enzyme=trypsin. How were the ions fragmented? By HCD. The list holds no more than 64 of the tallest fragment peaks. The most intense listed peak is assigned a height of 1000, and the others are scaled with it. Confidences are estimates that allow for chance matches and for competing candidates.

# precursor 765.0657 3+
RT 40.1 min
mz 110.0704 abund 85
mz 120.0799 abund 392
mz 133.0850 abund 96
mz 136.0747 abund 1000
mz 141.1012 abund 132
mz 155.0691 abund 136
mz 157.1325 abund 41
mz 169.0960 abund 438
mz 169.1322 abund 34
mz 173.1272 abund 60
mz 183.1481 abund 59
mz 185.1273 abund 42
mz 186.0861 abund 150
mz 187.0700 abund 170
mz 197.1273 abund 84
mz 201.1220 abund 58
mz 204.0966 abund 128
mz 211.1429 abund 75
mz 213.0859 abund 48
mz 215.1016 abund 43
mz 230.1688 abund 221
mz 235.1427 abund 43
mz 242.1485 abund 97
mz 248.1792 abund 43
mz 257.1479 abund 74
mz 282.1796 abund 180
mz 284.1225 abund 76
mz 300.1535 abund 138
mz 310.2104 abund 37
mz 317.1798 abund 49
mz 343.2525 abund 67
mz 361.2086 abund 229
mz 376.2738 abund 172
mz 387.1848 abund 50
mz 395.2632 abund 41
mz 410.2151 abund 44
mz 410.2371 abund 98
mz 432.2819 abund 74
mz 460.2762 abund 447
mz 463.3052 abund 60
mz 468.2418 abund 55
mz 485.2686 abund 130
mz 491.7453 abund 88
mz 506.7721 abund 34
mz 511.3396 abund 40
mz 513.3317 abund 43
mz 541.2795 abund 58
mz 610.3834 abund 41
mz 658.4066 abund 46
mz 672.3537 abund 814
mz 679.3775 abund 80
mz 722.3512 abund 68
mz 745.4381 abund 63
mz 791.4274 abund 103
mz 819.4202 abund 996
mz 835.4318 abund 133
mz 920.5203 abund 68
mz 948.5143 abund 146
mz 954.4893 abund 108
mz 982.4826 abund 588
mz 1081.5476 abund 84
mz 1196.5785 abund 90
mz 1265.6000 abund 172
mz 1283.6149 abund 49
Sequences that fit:
1) [TMT6plex]-MVPDFYVDSIADLLPALQG	99%
Elemental formula: C103[13C]4H166N21[15N]O31S
Theoretical neutral mass: 2292.1915 Da
Precursor mass error: -7.1 ppm
Share of listed intensity explained: 81%
Bonds covered: 11 of 18
Residues the ladder does not order: P3-D4, I10-L14, P15-A16, Q18-G19
What each peak is:
204.10 y2
317.18 y3
485.27 y5
361.21 b1
460.28 b2
672.35 b4
819.42 b5
982.48 b6
1081.55 b7
1196.58 b8
1283.61 b9
186.09 y2-H2O
187.07 y2-NH3
300.15 y3-NH3
468.24 y5-NH3
1265.60 b9-H2O
432.28 a2
791.43 a5
954.49 a6
141.10 int(PA-CO)
157.13 int(IA-CO)
169.10 int(PA)
169.13 int(VP-CO)
173.13 int(SI-CO)
183.15 int(LP-CO)
185.13 int(IA)
197.13 int(VP)
201.12 int(SI)
211.14 int(LP)
213.09 int(PD)
215.10 int(VD)
242.15 int(LQ)
282.18 int(LPA)
387.18 int(DSIA)
395.26 int(LLPA)
410.24 int(PALQ)
120.08 imm. F
136.07 imm. Y
230.17 intact tag